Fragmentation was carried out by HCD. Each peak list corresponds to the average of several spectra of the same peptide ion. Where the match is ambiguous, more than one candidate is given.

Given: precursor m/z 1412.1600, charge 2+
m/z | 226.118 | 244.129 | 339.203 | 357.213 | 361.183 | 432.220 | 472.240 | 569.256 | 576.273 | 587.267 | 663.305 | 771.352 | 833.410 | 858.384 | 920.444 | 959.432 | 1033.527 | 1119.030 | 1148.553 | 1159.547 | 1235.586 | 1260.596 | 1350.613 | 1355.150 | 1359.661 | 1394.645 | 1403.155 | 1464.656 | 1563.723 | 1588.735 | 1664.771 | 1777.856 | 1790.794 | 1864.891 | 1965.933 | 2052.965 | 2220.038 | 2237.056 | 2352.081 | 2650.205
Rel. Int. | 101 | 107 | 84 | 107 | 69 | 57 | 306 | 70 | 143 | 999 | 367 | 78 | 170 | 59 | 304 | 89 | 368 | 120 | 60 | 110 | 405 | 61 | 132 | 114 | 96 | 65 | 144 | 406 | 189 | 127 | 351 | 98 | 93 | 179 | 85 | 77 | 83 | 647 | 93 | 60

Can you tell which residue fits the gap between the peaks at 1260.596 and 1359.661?
gap=99.065; residue=valine (V); residue mass=99.068

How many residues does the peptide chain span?
The peptide has 28 residues.

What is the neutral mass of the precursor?
(m/z − 1.00728) × 2 = 2822.305 Da.

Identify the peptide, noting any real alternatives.
DKLDDPSSTSLTVNDSDISGISGSAADR
Conf.: near certain

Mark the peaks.
587.27,b(5)
2237.06,y(23)
1464.66,y(15)
1235.59,y(13)
1033.53,y(11)
663.31,y(7)
1664.77,y(17)
472.24,b(4)
920.44,y(10)
1563.72,y(16)
1864.89,y(19)
833.41,y(9)
1403.16,precursor-H2O^2
576.27,y(6)
1350.61,y(14)
1588.74,b(15)
1119.03,y(23)^2
1159.55,b(11)
244.13,b(2)
357.21,b(3)
226.12,b(2)-H2O
1777.86,y(18)
1359.66,b(13)
2352.08,y(24)
1790.79,b(17)
959.43,b(9)
1965.93,y(20)
339.20,b(3)-H2O
2220.04,y(23)-NH3
771.35,b(7)
2052.97,y(21)
569.26,b(5)-H2O
361.18,y(3)
1260.60,b(12)
1148.55,y(12)
858.38,b(8)
432.22,y(4)

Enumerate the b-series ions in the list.
b2, b3, b4, b5, b7, b8, b9, b11, b12, b13, b15 and b17.

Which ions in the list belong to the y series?
y3, y4, y6, y7, y9, y10, y11, y12, y13, y14, y15, y16, y17, y18, y19, y20, y21, y23 and y24.

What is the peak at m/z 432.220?
The peak at m/z 432.220 is the ion y(4), which here means the last 4 residues (AADR), charge 1+.